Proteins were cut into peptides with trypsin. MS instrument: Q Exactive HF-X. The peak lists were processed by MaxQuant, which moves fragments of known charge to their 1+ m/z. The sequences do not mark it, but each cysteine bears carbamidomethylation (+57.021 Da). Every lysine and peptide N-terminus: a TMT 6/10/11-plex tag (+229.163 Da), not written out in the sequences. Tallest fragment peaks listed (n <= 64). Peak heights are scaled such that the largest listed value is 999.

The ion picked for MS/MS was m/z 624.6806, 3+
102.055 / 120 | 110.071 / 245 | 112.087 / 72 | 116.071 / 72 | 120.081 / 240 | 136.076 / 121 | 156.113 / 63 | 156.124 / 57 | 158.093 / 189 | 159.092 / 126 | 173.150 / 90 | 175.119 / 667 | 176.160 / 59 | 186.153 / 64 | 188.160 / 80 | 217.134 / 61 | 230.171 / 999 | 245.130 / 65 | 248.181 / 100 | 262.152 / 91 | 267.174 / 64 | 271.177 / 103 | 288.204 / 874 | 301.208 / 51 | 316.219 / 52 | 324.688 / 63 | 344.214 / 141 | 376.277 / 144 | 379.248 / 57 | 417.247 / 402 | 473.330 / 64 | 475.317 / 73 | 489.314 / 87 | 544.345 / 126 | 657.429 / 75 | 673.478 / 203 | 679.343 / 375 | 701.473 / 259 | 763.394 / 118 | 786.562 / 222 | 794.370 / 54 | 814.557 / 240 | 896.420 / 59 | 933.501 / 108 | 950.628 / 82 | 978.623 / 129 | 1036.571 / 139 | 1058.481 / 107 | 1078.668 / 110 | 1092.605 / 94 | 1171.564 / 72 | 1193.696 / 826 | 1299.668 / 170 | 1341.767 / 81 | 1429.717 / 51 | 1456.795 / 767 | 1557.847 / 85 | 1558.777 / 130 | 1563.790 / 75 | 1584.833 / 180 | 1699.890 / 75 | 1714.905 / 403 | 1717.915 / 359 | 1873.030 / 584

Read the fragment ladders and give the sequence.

The precursor ion (m/z 624.6806, charge 3+) has a neutral mass of 1871.020 Da.

y series, reading in from the C-terminus, initial value water plus a proton (19.018):
y1 175.119: +156.101 = R
y2 288.204: +113.085 = L/I
y3 417.247: +129.043 = E
y5 679.343: +262.096 = a gap, perhaps D + F, or M + M
y6 794.370: +115.027 = D
y8 1058.481: +264.111 = a gap, perhaps T + Y
y9 1171.564: +113.083 = L/I
Gap between the last y ion and the whole peptide (MH+): 700.46 = a gap, perhaps K(+229.16) + N, after taking off the terminal +229.16

b series, read from the N-terminus, starting from a proton (1.007):
b1 344.214: +343.207 = N with the terminal +229.16
b2 701.473: +357.259 = K(+229.16)
b3 814.557: +113.084 = L/I
b5 1078.668: +264.111 = a gap, perhaps T + Y
b6 1193.696: +115.028 = D
b? 1584.833: +391.137 = an unresolved gap
From the last b ion to the whole peptide (MH+, less water): 269.18 = a gap, perhaps L/I + R

Result: NKL[264.111 Da]D[262.096 Da]ELR, incomplete where a mass is shown. Each L may be isoleucine.

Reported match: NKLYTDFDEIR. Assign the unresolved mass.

264.111: YT, 264.111 by calculation
262.096: FD, 262.095 by calculation
The whole peptide comes to 1871.019 Da, against 1871.020 measured.

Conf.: 99%
Identified fragments:
230.171	tag ion
288.204	y2
1193.696	b6
175.119	y1
417.247	y3
679.343	y5
701.473	b2
120.081	immonium F
814.557	b3
786.562	a3
673.478	a2
158.093	y1-NH3
1584.833	b9
344.214	b1
136.076	immonium Y
102.055	immonium E
1078.668	b5
1058.481	y8
271.177	y2-NH3
489.314	b4(2+)
112.087	immonium R-NH3
1171.564	y9
794.370	y6
316.219	a1